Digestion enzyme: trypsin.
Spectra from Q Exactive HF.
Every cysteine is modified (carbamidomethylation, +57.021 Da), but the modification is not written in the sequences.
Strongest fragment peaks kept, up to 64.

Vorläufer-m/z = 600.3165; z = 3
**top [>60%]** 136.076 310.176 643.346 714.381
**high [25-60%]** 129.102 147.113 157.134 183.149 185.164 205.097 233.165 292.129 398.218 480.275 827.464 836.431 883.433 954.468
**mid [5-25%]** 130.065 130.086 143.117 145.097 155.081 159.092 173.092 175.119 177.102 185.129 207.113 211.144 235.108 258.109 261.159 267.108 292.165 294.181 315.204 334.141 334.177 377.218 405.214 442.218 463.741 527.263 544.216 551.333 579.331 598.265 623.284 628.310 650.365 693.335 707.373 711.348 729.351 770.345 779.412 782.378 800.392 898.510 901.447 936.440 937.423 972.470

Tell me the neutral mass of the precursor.
The neutral mass is 1797.928 Da, from (m/z − 1.00728) × 3.

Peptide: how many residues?
Its length is 16 residues.

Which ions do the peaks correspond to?
y1-H2O at 129.102, y1-NH3 at 130.086, imm. Y at 136.076, internal-TA-CO at 145.097, y1 at 147.113, internal-TA-H2O at 155.081, internal-AL-CO at 157.134, internal-TA at 173.092, internal-AL at 185.129, internal-AY-CO at 207.113, a2 at 233.165, internal-AY at 235.108, b2 at 261.159, internal-HE at 267.108, internal-AYG at 292.129, y2-H2O at 292.165, y2 at 310.176, internal-YGI at 334.177, b3 at 398.218, internal-LAYG at 405.214, b8-H2O++ at 442.218, y4 at 480.275, b4 at 527.263, b5 at 628.310, y5 at 643.346, b6-H2O at 711.348, y6 at 714.381, b6 at 729.351, b7-H2O at 782.378, b7 at 800.392, y7 at 827.464, b8-H2O at 883.433, y8 at 898.510, b8 at 901.447, b9-H2O at 954.468, b9 at 972.470

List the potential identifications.
LFHETTATALAYGIYK
How sure: almost certain